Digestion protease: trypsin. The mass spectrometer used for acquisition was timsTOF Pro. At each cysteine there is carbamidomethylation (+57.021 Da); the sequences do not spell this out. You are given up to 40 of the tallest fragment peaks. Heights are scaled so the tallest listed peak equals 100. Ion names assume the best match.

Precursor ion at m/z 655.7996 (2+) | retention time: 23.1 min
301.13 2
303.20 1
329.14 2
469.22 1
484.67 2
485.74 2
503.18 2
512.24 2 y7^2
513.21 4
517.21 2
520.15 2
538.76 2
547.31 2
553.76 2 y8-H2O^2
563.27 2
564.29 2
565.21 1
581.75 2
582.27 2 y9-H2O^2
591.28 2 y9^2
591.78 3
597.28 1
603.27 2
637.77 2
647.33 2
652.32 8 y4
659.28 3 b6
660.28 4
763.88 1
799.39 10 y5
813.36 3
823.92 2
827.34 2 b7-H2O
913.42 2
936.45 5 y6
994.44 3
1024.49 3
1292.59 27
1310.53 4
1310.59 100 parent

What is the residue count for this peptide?
The peptide is 10 residues long.

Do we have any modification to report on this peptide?
No, there is none to report.

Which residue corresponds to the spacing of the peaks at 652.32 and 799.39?
The two peaks differ by 147.07; this matches phenylalanine (F), residue mass 147.07.

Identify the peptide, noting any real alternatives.
EGTSHFWYQR
P(correct): 99%

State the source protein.
Succinate dehydrogenase hydrophobic membrane anchor subunit (BruAb1_1879, Q57AZ3), residues 23 to 32.